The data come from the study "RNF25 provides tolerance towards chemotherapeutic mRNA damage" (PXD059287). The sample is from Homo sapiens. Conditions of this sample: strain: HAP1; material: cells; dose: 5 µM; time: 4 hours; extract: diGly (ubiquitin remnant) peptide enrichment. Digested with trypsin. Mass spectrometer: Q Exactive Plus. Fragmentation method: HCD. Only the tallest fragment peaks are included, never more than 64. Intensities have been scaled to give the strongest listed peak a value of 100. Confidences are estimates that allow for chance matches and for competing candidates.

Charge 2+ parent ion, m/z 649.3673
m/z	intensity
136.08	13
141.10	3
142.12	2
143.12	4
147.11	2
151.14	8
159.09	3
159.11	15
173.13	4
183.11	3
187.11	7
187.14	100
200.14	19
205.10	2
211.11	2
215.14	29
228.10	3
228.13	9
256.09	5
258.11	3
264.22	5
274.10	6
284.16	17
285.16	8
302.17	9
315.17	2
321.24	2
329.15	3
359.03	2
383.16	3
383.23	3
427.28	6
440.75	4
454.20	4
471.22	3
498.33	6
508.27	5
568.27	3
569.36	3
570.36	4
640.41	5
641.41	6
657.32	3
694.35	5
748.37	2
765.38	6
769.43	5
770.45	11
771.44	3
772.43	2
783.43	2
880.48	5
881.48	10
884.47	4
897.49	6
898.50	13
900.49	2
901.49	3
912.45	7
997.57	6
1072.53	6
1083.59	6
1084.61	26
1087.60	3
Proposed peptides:
1) TLSVQEAAAYLK(+4) [0.99]
Modified residues: a SILAC label on K12
Monoisotopic mass: 1296.7227 Da
Explained intensity: 58%
Bonds covered: 9 of 11
Source protein: Inner nuclear membrane protein Man1 (LEMD3, Q9Y2U8)
Location: 554-565
Organism: Homo sapiens
Measured neutral mass: 1296.720 Da
Interpreted peaks: imm(Y) at 136.08 | y1 at 151.14 | int SV-28 at 159.11 | int SV at 187.11 | a2 at 187.14 | int VQ-28 at 200.14 | b2 at 215.14 | int VQ at 228.13 | int QE at 258.11 | y2 at 264.22 | b3-18 at 284.16 | b3 at 302.17 | int SVQ at 315.17 | int QEA at 329.15 | b4-18 at 383.23 | y3 at 427.28 | y4 at 498.33 | y5 at 569.36 | y7 at 769.43 | y8-17 at 880.48 | y8 at 897.49 | y10 at 1083.59